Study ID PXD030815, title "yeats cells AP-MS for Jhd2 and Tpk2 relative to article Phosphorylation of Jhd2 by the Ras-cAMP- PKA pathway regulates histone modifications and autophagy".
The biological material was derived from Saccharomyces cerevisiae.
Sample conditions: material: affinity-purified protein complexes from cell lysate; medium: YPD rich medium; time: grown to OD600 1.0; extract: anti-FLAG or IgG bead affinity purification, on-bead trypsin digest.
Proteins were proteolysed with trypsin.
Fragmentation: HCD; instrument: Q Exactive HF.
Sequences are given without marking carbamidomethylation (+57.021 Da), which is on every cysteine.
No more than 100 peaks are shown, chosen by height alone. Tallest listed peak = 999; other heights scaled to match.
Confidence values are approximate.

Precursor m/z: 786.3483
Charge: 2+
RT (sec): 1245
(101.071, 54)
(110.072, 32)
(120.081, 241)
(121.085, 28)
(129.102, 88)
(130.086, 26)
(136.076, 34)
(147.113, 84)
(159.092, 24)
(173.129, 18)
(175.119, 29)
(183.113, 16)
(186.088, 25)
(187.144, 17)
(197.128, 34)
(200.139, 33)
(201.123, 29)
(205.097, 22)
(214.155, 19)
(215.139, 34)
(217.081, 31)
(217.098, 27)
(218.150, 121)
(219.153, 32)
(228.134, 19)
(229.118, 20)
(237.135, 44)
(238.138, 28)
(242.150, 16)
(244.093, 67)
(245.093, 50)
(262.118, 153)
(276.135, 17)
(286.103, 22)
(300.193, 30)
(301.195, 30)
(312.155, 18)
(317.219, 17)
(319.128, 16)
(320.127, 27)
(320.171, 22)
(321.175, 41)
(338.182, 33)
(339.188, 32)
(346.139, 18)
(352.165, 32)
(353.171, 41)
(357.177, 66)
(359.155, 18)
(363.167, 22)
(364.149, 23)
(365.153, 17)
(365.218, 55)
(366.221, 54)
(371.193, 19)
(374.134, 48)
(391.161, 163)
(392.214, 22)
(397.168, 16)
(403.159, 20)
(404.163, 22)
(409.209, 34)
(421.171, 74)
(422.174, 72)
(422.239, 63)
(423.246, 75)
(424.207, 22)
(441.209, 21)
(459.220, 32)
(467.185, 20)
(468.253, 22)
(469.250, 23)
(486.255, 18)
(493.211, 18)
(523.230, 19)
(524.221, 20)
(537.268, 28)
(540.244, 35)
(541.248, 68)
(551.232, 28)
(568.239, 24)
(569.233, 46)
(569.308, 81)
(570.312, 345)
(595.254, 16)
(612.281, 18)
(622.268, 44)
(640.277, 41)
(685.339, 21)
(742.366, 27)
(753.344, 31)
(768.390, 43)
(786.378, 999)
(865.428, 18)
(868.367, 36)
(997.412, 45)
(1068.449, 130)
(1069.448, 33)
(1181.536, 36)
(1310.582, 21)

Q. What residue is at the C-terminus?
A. Residue: lysine (K).

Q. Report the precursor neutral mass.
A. Computed: 1570.682 Da. Method: (m/z − 1.00728) × 2.

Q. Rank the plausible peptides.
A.
1) FNEIAEDSEQFDK 99%

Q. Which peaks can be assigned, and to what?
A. 101.071 = Q immonium, 120.081 = F immonium, 121.085 = F immonium isotope, 129.102 = y1-18, 130.086 = y1-17, 147.113 = y1, 262.118 = b2, 357.177 = NEI internal, 363.167 = a3, 374.134 = b3-17, 391.161 = b3, 409.209 = y3, 537.268 = y4, 753.344 = y6, 868.367 = y7, 997.412 = y8, 1068.449 = y9, 1069.448 = y9 isotope, 1181.536 = y10, 1310.582 = y11

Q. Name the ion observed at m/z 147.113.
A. Ion: y1. m/z: 147.113. Corresponds to the last residue (K), charge 1+.

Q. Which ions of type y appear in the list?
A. y1, y3, y4, y6, y7, y8, y9, y10 and y11.

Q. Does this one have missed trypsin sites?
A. The peptide contains none.

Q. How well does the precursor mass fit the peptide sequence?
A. With a calculated m/z of 786.3466, the error comes to +2.1 ppm.